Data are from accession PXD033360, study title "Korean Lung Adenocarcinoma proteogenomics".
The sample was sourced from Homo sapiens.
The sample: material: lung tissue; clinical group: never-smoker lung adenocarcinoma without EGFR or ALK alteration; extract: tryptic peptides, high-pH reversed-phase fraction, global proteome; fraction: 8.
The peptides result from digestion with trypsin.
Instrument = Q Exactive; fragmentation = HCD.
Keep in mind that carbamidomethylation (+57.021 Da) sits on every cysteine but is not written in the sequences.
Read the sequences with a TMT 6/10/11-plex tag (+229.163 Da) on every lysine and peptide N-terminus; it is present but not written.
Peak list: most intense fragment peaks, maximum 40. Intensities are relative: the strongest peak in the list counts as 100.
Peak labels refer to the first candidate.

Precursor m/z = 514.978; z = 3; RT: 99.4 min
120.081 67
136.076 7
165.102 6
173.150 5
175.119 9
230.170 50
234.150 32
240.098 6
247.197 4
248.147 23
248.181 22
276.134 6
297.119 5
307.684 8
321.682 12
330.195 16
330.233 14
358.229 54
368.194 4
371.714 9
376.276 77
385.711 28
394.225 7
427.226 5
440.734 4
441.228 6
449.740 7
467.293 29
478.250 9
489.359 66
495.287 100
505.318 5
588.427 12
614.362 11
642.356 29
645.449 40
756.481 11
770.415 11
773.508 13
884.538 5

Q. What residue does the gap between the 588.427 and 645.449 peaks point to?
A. Measured gap 57.022 versus residue mass 57.021: a match to glycine (G).

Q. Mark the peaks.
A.
376.276 y1 +K
489.359 y2 +I
588.427 y3 +V
645.449 y4 +G
773.508 y5 +Q
358.229 b1 +Q
495.287 b2 +H
248.147 b2^2
642.356 b3 +F
321.682 b3^2
770.415 b4 +Q
385.711 b4^2
449.740 b5^2 +Q
478.250 b6^2 +G
756.481 y5-17
884.538 y6-17
440.734 b5-18^2
441.228 b5-17^2
330.233 a1
467.293 a2
614.362 a3
276.134 int(FQ)
120.081 imm. F
230.170 intact tag

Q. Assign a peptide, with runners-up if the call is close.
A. QHFQQGVIK
Assignment confidence: 99%

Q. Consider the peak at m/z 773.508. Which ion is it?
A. m/z 773.508, ion y5, the last 5 residues (QGVIK), charge 1+.